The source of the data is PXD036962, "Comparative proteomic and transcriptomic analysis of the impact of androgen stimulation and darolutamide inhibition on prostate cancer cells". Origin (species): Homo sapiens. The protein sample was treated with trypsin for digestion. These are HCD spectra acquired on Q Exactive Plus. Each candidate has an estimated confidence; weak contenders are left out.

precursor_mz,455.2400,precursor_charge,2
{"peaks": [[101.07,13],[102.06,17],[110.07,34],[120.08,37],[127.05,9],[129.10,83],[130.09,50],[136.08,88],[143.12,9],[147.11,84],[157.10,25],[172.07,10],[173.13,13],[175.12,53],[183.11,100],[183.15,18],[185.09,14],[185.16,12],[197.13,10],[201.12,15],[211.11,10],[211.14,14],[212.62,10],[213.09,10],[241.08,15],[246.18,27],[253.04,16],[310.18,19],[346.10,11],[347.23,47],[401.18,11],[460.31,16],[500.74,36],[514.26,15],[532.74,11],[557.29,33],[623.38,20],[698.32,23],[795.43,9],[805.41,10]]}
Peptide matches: {"NGDYITVK": "secure, 99%"}
Elemental formula: C40H64N10O14
Mass error: +5.6 ppm
Matched intensity: 41%
Bonds covered: 7 of 7
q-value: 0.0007
Species: Homo sapiens
Precursor neutral mass: 908.465 Da
Residues the ladder does not order: none
Identified fragments:
- 129.10: y1-H2O
- 130.09: y1-NH3
- 136.08: Y immonium
- 147.11: y1
- 172.07: b2
- 246.18: y2
- 347.23: y3
- 460.31: y4
- 623.38: y5
- 795.43: y7